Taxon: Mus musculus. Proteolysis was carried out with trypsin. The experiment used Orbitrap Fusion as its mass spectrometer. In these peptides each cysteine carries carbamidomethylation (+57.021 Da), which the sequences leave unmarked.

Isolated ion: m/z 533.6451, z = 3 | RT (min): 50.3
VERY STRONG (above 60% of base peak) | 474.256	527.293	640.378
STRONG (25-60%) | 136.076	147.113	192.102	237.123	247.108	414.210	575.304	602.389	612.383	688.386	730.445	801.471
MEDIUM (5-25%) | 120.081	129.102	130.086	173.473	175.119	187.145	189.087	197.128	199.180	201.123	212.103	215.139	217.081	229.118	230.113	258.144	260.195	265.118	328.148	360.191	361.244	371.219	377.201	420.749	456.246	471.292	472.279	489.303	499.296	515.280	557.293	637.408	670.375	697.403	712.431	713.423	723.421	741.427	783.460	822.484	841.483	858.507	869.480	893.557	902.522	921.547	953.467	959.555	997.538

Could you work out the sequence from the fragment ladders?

Neutral mass 1597.913 Da (precursor m/z 533.6451, 3+).

y ions read from the C-terminal end; the starting point is water plus a proton (19.018):
y1 147.113: +128.095 = K
y2 260.195: +113.082 = L/I
y3 361.244: +101.049 = T
y4 489.303: +128.059 = Q
y5 602.389: +113.086 = L/I
y6 730.445: +128.056 = Q
y7 858.507: +128.062 = Q
y8 959.555: +101.048 = T
Intact peptide (MH+) less the final y ion: 639.37 = a gap that this step does not resolve

The b ions, taken from the N-terminus, build up from a proton (1.007):
b(n) 414.210: +413.203 = a gap that this step does not resolve
b(n) 527.293: +113.083 = L/I
b(n) 640.378: +113.085 = L/I
b(n) 741.427: +101.049 = T
b(n) 869.480: +128.053 = Q
b(n) 997.538: +128.058 = Q

Sequence with mass gaps: {413.203}LLTQQLQTLK. L = Leu or Ile.

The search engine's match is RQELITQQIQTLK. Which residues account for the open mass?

413.203 = RQE (calculated 413.202)
Whole peptide: calculated 1597.915 Da, measured 1597.913.

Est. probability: 0.99
Assigned peaks: 147.113 is y1 +K, 260.195 is y2 +L, 361.244 is y3 +T, 489.303 is y4 +Q, 602.389 is y5 +I, 730.445 is y6 +Q, 858.507 is y7 +Q, 959.555 is y8 +T, 414.210 is b3 +RQE, 527.293 is b4 +L, 640.378 is b5 +I, 741.427 is b6 +T, 371.219 is b6²⁺, 869.480 is b7 +Q, 997.538 is b8 +Q, 670.375 is b11²⁺ +IQT, 129.102 is y1-H2O, 130.086 is y1-NH3, 471.292 is y4-H2O, 472.279 is y4-NH3, 712.431 is y6-H2O, 713.423 is y6-NH3, 841.483 is y7-NH3, 420.749 is y7-H2O²⁺, 723.421 is b6-H2O, 499.296 is a4, 612.383 is a5, 187.145 is int IT-CO, 197.128 is int IT-H2O, 212.103 is int TQ-H2O, 215.139 is int IT, 230.113 is int TQ